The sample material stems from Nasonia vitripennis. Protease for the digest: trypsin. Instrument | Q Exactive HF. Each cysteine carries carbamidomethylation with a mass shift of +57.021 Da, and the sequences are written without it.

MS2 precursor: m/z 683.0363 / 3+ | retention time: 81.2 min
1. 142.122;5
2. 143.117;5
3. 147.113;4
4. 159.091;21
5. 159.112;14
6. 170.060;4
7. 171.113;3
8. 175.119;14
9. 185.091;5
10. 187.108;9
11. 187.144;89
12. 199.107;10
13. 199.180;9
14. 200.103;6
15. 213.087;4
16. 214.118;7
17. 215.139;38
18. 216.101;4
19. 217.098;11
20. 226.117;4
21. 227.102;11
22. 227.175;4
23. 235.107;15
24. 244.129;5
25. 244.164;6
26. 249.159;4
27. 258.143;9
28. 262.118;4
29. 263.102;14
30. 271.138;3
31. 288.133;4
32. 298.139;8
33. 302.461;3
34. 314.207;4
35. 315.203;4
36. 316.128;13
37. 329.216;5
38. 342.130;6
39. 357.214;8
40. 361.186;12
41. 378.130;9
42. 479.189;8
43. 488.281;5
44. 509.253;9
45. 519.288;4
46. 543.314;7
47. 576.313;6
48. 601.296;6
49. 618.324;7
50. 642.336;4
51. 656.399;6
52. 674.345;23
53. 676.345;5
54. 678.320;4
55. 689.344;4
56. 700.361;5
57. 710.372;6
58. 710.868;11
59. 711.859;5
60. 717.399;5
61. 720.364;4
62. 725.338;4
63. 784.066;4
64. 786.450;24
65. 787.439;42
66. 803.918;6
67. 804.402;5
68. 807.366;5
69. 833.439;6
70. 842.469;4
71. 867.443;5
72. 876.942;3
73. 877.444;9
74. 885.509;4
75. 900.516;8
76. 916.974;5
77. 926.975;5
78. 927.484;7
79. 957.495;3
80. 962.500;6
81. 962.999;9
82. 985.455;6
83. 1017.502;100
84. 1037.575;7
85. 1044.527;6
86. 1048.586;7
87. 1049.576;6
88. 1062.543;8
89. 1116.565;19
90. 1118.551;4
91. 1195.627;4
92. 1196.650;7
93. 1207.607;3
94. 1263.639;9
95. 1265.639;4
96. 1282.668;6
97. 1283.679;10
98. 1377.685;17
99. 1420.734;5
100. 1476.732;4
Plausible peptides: {"TIVSGLVNFVPIEEMKDR": "99%"}
Molecular formula: C91H151N23O28S; Share of listed intensity explained: 38%; Precursor neutral mass: 2046.087 Da
What each peak is:
| m/z | ion |
|---|---|
| 175.119 | y1 |
| 187.144 | a2 |
| 215.139 | b2 |
| 226.117 | internal VSG-18 |
| 244.129 | internal VSG |
| 258.143 | internal SGL |
| 314.207 | b3 |
| 357.214 | internal IVSG |
| 361.186 | internal VNF |
| 509.253 | y8^2+ |
| 678.320 | y5 |
| 689.344 | y11^2+ |
| 807.366 | y6 |
| 867.443 | y15^2+ |
| 916.974 | y16^2+ |
| 1017.502 | y8 |
| 1116.565 | y9 |
| 1263.639 | y10 |
| 1377.685 | y11 |
| 1476.732 | y12 |